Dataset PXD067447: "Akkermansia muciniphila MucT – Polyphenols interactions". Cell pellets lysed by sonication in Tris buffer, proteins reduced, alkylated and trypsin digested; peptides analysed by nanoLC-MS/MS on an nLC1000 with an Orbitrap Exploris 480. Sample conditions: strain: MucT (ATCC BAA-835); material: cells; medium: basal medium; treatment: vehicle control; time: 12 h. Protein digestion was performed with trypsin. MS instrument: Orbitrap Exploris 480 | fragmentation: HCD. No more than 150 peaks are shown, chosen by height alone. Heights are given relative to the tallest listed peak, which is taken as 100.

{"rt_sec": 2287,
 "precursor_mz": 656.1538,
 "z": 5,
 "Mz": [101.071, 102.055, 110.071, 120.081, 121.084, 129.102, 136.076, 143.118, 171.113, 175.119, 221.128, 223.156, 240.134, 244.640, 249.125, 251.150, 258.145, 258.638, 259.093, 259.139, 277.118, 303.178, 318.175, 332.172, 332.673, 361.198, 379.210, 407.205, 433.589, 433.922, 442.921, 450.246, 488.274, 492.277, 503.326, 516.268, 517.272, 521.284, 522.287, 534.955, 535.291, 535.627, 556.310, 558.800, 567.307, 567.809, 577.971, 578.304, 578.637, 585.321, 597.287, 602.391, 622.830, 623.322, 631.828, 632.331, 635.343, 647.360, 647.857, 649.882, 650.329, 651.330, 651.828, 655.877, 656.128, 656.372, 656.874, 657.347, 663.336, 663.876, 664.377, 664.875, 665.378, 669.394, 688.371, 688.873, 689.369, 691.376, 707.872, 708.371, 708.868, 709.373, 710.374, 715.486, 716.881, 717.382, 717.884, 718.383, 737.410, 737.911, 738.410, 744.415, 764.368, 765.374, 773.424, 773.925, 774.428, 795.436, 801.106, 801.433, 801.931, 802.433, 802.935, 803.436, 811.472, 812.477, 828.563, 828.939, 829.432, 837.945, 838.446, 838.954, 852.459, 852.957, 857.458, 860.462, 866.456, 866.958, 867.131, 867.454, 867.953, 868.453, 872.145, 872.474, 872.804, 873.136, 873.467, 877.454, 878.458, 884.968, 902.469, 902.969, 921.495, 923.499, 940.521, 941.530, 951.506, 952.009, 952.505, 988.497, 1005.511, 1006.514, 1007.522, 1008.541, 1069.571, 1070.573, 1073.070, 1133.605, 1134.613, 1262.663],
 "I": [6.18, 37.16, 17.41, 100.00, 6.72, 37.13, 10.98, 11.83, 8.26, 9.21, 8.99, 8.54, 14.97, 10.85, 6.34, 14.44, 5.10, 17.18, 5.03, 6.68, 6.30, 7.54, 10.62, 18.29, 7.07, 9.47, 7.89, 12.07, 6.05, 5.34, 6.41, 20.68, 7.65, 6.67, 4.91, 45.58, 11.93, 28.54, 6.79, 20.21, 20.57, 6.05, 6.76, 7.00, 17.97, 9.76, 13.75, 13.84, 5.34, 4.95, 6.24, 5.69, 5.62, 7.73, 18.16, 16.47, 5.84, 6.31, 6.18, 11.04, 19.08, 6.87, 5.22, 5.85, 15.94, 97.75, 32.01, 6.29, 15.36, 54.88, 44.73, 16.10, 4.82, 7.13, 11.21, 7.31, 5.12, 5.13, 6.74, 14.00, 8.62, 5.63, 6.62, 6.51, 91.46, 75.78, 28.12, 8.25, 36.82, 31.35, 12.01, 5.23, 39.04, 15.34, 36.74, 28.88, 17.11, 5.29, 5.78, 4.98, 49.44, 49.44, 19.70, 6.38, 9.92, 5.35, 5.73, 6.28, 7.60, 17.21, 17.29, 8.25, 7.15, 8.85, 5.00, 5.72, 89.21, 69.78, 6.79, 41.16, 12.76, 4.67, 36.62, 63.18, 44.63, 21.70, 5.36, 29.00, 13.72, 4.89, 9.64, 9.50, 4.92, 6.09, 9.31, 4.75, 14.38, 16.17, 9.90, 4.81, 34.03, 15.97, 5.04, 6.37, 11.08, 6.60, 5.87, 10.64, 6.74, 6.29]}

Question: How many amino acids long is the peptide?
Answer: 27 amino acid residues.

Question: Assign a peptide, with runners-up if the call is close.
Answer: HIQHFPVRTPIFEELGIEKQINEAFQR
Confidence: confident

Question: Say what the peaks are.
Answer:
| m/z | ion |
|---|---|
| 175.12 | y1 |
| 303.18 | y2 |
| 450.25 | y3 |
| 521.28 | y4 |
| 650.33 | y5 |
| 764.37 | y6 |
| 877.45 | y7 |
| 1005.51 | y8 |
| 1133.61 | y9 |
| 567.31 | y9 2+ |
| 631.83 | y10 2+ |
| 688.37 | y11 2+ |
| 716.88 | y12 2+ |
| 773.42 | y13 2+ |
| 837.95 | y14 2+ |
| 902.47 | y15 2+ |
| 872.15 | y22 3+ |
| 251.15 | b2 |
| 379.21 | b3 |
| 516.27 | b4 |
| 258.64 | b4 2+ |
| 663.34 | b5 |
| 332.17 | b5 2+ |
| 663.88 | b11 2+ |
| 442.92 | b11 3+ |
| 737.41 | b12 2+ |
| 801.93 | b13 2+ |
| 534.96 | b13 3+ |
| 866.46 | b14 2+ |
| 577.97 | b14 3+ |
| 951.51 | b16 2+ |
| 623.32 | y10-NH3 2+ |
| 707.87 | y12-H2O 2+ |
| 708.37 | y12-NH3 2+ |
| 828.94 | y14-H2O 2+ |
| 829.43 | y14-NH3 2+ |
| 361.20 | b3-H2O |
| 223.16 | a2 |
| 488.27 | a4 |
| 635.34 | a5 |
| 143.12 | LG-CO internal |
| 171.11 | LG internal |
| 240.13 | EK-H2O internal |
| 249.13 | FE-CO internal |
| 258.15 | EK internal |
| 259.09 | EE internal |
| 277.12 | FE internal |
| 101.07 | immonium Q |
| 102.06 | immonium E |
| 110.07 | immonium H |
| 120.08 | immonium F |
| 121.08 | immonium F isotope |
| 259.14 | b4 2+ isotope |
| 332.67 | b5 2+ isotope |
| 517.27 | b4 isotope |
| 522.29 | y4 isotope |
| 535.29 | b13 3+ isotope |
| 535.63 | b13 3+ 2nd isotope |
| 567.81 | y9 2+ isotope |
| 578.30 | b14 3+ isotope |
| 578.64 | b14 3+ 2nd isotope |
| 632.33 | y10 2+ isotope |
| 651.33 | y5 isotope |
| 664.38 | b11 2+ isotope |
| 664.88 | b11 2+ 2nd isotope |
| 665.38 | b11 2+ 3rd isotope |
| 688.87 | y11 2+ isotope |
| 708.87 | y12-NH3 2+ isotope |
| 709.37 | y12-NH3 2+ 2nd isotope |
| 717.38 | y12 2+ isotope |
| 717.88 | y12 2+ 2nd isotope |
| 718.38 | y12 2+ 3rd isotope |
| 737.91 | b12 2+ isotope |
| 738.41 | b12 2+ 2nd isotope |
| 765.37 | y6 isotope |
| 773.93 | y13 2+ isotope |
| 774.43 | y13 2+ 2nd isotope |
| 802.43 | b13 2+ isotope |
| 802.94 | b13 2+ 2nd isotope |
| 803.44 | b13 2+ 3rd isotope |
| 838.45 | y14 2+ isotope |
| 838.95 | y14 2+ 2nd isotope |
| 866.96 | b14 2+ isotope |
| 867.45 | b14 2+ 2nd isotope |
| 867.95 | b14 2+ 3rd isotope |
| 872.47 | y22 3+ isotope |
| 872.80 | y22 3+ 2nd isotope |
| 873.14 | y22 3+ 3rd isotope |
| 878.46 | y7 isotope |
| 902.97 | y15 2+ isotope |
| 952.01 | b16 2+ isotope |
| 952.51 | b16 2+ 2nd isotope |
| 1006.51 | y8 isotope |
| 1007.52 | y8 2nd isotope |
| 1134.61 | y9 isotope |